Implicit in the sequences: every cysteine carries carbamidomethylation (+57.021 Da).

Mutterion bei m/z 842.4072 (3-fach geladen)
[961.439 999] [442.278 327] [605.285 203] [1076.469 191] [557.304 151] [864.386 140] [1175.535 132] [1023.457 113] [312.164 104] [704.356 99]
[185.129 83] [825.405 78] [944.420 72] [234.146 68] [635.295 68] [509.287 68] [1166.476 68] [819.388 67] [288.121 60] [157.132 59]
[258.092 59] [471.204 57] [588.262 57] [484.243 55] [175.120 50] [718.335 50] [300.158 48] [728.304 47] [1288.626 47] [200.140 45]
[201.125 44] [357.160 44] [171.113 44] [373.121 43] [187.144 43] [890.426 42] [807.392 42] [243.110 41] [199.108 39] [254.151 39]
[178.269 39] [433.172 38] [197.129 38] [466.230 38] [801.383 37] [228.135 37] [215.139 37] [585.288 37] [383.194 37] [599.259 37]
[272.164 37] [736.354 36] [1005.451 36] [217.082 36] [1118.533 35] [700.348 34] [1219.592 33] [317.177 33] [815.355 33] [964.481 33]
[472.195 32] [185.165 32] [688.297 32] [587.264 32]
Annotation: 157.132 a2, 185.129 b2, 187.144 int LT-CO, 197.129 int LT-H2O, 215.139 int LT, 217.082 int DT, 234.146 y2, 243.110 int NQ, 258.092 int PC, 272.164 a3, 288.121 int ADT, 300.158 b3, 357.160 int PCV, 383.194 b4-H2O, 471.204 int PCVN, 588.262 y10^2, 599.259 int PCVNQ, 605.285 y5, 635.295 b6, 704.356 y6, 718.335 b7-H2O, 728.304 int PCVNQE, 736.354 b7, 819.388 b8-H2O, 864.386 y7, 890.426 b9-H2O, 944.420 y8-NH3, 961.439 y8, 1005.451 b10-H2O, 1023.457 b10, 1076.469 y9, 1118.533 b11-H2O, 1175.535 y10, 1219.592 b12-H2O, 1288.626 y11
Sequence: IADTYATTADLTLVDPCVNQESK
Confidence: 99%
Not ruled out: -
Chemical formula: C107H173N27O41S; Calculated monoisotopic mass: 2524.2003 Da; Explained intensity: 66%; Bonds covered: 13 of 22; Protein: Ciliary microtubule inner protein 2A-C-like domain-containing protein (g.27470, A0A1B6GGD5)

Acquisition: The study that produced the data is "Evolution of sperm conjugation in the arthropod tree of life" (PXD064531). The sample: organism: Cuerna striata; material: spermatostyles (pooled from several males); extract: SDS-PAGE gel slice, in-gel tryptic digest; fraction: gel slice 3. Protease for the digest: trypsin. The mass spectrometer used for acquisition was Orbitrap Fusion Lumos.